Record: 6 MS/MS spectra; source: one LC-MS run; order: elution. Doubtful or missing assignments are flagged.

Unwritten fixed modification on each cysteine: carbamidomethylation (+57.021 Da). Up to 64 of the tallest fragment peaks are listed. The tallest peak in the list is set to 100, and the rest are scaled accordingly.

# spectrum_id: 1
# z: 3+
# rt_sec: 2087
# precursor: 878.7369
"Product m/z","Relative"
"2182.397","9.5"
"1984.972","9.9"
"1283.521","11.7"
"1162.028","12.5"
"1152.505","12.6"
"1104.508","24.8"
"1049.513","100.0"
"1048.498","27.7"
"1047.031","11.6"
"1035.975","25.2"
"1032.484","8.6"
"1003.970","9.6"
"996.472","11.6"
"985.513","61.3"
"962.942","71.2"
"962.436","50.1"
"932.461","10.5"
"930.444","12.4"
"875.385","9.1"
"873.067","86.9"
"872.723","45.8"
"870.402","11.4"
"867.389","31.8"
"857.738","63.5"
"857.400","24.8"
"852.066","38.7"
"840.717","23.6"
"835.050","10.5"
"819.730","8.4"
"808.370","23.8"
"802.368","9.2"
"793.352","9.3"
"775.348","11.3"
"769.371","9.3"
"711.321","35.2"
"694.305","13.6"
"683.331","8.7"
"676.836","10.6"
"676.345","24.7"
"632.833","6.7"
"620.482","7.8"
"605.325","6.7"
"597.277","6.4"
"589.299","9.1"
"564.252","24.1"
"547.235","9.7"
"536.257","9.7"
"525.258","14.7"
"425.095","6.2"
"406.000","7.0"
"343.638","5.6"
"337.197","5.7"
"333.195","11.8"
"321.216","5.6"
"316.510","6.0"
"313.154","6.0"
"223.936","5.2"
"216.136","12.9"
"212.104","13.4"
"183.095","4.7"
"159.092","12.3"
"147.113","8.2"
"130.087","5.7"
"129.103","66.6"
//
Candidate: NPTNHFPSSEGDSSKPSLM[+15.9949]SNAWK, very strong
Explained peaks:
mz,ion
129.103,y1-H2O
130.087,y1-NH3
147.113,y1
159.092,imm(W)
212.104,b2
216.136,SK internal
313.154,b3
333.195,y2
525.258,y9++
536.257,a5
547.235,b5-NH3
564.252,b5
589.299,y10++
597.277,PTNHF internal
632.833,y11++
676.345,y12++
683.331,a6
694.305,b6-NH3
711.321,b6
793.352,b15++
808.370,b7
840.717,y23+++
857.400,precursor-CH4SO+++
857.738,precursor-CH4SO+++ iso1
870.402,y16++
872.723,precursor-H2O+++
873.067,precursor-NH3+++
930.444,y18-CH4SO++
962.436,y18++
962.942,y18++ iso1
985.513,y9-CH4SO
1032.484,y9-NH3
1035.975,y19++
1049.513,y9
1104.508,y20++
1152.505,y21-H2O++
1283.521,b12

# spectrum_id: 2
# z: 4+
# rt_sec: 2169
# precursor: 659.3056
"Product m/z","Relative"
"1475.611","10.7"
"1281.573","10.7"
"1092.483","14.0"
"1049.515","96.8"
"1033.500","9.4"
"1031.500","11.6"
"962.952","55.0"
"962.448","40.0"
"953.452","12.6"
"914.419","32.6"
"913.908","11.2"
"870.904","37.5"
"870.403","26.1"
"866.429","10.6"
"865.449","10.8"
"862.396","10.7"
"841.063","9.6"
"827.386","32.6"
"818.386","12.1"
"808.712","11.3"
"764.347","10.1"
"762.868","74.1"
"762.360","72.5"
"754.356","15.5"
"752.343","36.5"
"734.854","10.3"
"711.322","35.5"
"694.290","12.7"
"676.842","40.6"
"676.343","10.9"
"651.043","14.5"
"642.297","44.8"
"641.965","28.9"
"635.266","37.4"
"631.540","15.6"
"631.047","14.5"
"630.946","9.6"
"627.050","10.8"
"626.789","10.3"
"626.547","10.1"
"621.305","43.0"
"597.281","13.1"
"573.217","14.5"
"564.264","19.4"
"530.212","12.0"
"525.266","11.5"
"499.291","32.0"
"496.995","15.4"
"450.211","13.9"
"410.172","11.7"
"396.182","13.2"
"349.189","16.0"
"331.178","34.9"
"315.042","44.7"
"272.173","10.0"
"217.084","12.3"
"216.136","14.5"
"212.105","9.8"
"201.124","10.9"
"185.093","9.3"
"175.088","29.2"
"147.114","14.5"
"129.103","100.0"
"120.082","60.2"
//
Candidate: NPTNHFPSSEGDSSKPSLMSNAW[+15.9949]K, strong; NPTNHFPSSEGDSSKPSLM[+15.9949]SNAWK, very weak
Explained peaks, assuming the first:
mz,ion
120.082,imm(F)
129.103,y1-H2O
147.114,y1
212.105,b2
331.178,y2-H2O
349.189,y2
396.182,b7-NH3++
410.172,b4-NH3
450.211,PTNH internal
525.266,y9++
564.264,b5
573.217,PSSEGD internal
597.281,PTNHF internal
621.305,y5
641.965,y18+++
642.297,y18+++ iso1
676.343,y12++
694.290,b6-NH3
711.322,b6
752.343,y6
762.360,y14++
762.868,y14++ iso1
818.386,y15-NH3++
870.403,y16++
870.904,y16++ iso1
953.452,y18-H2O++
962.448,y18++
962.952,y18++ iso1
1031.500,y9-H2O
1049.515,y9

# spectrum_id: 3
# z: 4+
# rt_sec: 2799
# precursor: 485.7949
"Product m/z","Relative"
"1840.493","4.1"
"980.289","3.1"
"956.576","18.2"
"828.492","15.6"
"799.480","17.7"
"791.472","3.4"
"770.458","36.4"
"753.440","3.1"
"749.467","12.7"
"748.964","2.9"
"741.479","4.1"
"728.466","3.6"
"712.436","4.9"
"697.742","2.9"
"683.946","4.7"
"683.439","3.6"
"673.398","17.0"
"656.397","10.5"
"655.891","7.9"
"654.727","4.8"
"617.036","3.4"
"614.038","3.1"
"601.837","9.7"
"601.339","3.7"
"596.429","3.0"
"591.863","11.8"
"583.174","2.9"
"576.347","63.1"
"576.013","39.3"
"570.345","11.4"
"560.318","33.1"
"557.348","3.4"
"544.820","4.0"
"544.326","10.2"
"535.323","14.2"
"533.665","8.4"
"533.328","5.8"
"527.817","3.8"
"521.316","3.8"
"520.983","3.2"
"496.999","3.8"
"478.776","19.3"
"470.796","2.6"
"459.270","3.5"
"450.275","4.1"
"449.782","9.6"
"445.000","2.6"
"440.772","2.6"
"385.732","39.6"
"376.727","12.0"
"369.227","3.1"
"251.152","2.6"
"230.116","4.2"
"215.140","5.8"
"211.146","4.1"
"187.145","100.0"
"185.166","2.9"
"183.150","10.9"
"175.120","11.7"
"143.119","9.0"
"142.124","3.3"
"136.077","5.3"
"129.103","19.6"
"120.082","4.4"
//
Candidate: TIGATMVRLVKPLTNVAR, very strong
Explained peaks:
mz,ion
175.120,y1
183.150,PL-CO internal
187.145,a2
211.146,PL internal
215.140,b2
230.116,GAT internal
376.727,y7-H2O++
385.732,y7++
440.772,y8-H2O++
449.782,y8++
459.270,y4
533.328,y14+++
533.665,y14+++ iso1
560.318,y5
576.013,y16+++
576.347,y16+++ iso1
673.398,y6
683.439,y12++
683.946,y12++ iso1
748.964,y13++
753.440,y7-NH3
770.458,y7
799.480,y14++

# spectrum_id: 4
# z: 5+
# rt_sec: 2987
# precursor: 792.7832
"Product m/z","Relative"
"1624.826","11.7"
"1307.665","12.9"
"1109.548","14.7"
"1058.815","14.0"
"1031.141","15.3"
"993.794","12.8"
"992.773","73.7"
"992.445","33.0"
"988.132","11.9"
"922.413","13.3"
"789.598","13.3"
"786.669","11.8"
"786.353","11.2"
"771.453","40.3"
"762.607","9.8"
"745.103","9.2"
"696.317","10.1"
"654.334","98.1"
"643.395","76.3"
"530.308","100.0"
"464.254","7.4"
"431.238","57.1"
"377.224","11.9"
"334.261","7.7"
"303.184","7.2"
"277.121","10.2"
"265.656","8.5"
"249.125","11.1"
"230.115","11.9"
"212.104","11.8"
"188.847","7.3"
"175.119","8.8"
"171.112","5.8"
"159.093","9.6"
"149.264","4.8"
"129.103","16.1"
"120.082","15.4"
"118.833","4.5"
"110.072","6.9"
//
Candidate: NPTNHFPSSEGDSSKPSLMSNAWKEMDITQLVQQR, weak
Explained peaks:
mz,ion
110.072,imm(H)
120.082,imm(F)
159.093,imm(W)
175.119,y1
212.104,b2
230.115,TQ internal
265.656,y4++
303.184,y2
431.238,y3
530.308,y4
643.395,y5
771.453,y6
992.445,b27+++
992.773,b27+++ iso1

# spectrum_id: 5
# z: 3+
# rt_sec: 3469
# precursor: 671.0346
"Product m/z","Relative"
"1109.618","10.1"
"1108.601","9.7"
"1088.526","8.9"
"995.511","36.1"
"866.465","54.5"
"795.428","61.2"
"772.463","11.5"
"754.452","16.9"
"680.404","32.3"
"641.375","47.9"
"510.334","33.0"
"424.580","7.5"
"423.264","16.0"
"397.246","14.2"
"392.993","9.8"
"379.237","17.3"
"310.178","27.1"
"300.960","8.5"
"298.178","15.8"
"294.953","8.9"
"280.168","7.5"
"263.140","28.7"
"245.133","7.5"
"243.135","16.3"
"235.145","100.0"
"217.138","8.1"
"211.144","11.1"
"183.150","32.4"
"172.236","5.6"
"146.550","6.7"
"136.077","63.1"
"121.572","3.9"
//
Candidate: YVPISVLMIEAN[+0.9840]GSILYK, very strong
Explained peaks:
mz,ion
136.077,imm(Y)
183.150,PI-CO internal
211.144,PI internal
235.145,a2
243.135,IE internal
245.133,b2-H2O
263.140,b2
280.168,PIS-H2O internal
298.178,PIS internal
310.178,y2
397.246,VPIS internal
423.264,y3
510.334,PISVL internal
641.375,b6-H2O
680.404,y6
754.452,b7-H2O
772.463,b7
795.428,y7
866.465,y8
995.511,y9
1108.601,y10

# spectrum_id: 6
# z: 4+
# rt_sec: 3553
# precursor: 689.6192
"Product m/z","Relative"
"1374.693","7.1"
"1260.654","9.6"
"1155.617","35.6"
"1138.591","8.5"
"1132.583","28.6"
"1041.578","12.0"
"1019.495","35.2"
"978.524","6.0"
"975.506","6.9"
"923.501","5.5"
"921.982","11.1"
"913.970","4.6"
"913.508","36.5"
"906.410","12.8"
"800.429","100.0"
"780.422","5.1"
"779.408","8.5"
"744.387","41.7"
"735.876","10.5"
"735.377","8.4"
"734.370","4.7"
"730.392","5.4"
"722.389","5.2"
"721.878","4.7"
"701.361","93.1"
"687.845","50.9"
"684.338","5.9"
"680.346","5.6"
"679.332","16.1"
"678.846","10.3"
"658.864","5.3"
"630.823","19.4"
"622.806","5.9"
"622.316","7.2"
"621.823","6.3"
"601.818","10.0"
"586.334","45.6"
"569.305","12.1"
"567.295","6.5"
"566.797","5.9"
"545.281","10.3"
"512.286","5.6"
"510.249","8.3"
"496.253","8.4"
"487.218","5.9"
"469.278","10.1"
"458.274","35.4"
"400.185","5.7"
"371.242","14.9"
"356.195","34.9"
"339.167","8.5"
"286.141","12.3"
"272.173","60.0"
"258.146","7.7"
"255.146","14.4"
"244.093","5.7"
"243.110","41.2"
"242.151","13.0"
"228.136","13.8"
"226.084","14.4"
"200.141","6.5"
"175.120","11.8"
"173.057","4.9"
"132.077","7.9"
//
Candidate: DGLNSPNHAIIQNLINQLVDQSVPR, very strong
Explained peaks:
mz,ion
173.057,b2
175.120,y1
200.141,LN-CO internal
228.136,LN internal
242.151,IQ internal
243.110,QN internal
244.093,DQ internal
255.146,y2-NH3
258.146,a3
272.173,y2
286.141,b3
356.195,IQN internal
371.242,y3
400.185,b4
458.274,y4
469.278,IIQN internal
487.218,b5
510.249,b10++
512.286,y9-H2O++
566.797,b11++
567.295,b11++ iso1
569.305,y5-NH3
586.334,y5
621.823,b12-H2O++
622.316,b12-NH3++
630.823,b12++
678.846,b13-H2O++
679.332,b13-NH3++
684.338,y6-NH3
687.845,b13++
701.361,y6
735.377,b14-H2O++
735.876,b14-NH3++
744.387,b14++
800.429,y7
906.410,b9
913.508,y8
921.982,b17++
978.524,b18++
1019.495,b10
1041.578,y9
1132.583,b11
1138.591,y10-NH3
1155.617,y10
1374.693,b13

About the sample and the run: The sample comes from Homo sapiens. Peptides were generated by digestion with trypsin. Ion dissociation was performed by HCD.